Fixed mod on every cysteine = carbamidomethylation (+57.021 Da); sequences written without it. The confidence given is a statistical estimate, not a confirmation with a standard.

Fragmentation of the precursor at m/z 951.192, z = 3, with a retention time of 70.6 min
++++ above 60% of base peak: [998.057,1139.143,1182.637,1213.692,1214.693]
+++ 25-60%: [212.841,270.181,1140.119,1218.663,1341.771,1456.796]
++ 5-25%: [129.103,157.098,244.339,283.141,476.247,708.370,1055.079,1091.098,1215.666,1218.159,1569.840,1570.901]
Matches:
  GVLFASPANPTGAVIDKPELTAIIETAR (good, 90%)
Intensity explained: 65%
Bonds covered: 10 of 27
Neutral mass: 2850.554 Da
Fragment assignments: 1214.69 [y(11) iso1]; 1213.69 [y(11)]; 998.06 [y(19)++]; 1182.64 [y(23)++]; 1218.66 [y(24)++ iso1]; 270.18 [b(3)]; 1341.77 [y(12)]; 1456.80 [y(13)]; 1218.16 [y(24)++]; 283.14 [int PAN]; 476.25 [y(4)]; 129.10 [a(2)]; 1055.08 [y(20)++]; 157.10 [b(2)]

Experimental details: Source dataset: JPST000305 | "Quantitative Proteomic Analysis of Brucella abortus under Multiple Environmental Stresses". The sample under study is from Brucella abortus. The sample: strain: 104-M; material: cells. Proteins were subjected to digestion with trypsin. MS instrument: Q Exactive.